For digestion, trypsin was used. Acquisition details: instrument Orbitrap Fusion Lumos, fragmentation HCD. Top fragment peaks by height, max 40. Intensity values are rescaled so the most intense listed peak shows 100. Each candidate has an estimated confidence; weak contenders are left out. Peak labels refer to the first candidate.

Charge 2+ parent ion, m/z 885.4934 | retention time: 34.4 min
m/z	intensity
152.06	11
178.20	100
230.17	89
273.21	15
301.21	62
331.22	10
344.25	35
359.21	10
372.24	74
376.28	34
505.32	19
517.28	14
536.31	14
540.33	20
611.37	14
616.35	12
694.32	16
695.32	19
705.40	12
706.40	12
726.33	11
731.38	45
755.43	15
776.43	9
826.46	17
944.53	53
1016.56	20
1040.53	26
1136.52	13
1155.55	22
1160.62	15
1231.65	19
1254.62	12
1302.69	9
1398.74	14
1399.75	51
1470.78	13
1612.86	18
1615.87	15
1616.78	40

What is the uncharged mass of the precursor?
1768.972 Da, which is the difference m/z − 1.00728 multiplied by 2.

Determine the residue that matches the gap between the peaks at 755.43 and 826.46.
Observed difference: 71.03. Matching residue: alanine (A). Residue mass: 71.04.

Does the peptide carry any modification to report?
Yes, a TMT 6/10/11-plex tag on the N-terminus and a TMT 6/10/11-plex tag on K15.

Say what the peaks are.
[(230.17, "tag ion"), (372.24, "b2"), (301.21, "b1"), (944.53, "y7"), (344.25, "a2"), (376.28, "y1"), (540.33, "b4"), (505.32, "y2"), (826.46, "b8"), (273.21, "a1"), (755.43, "b7"), (1398.74, "y13"), (611.37, "b5"), (705.40, "y4"), (616.35, "y3-18"), (776.43, "y5")]

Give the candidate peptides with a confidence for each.
[+229.1629]-AAPAAGSAPAAAEEK[+229.1629] 0.99

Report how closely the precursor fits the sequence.
The calculated m/z is 885.4935, so the error is -0.1 ppm.

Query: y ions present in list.
y1, y2, y4, y5, y7 and y13.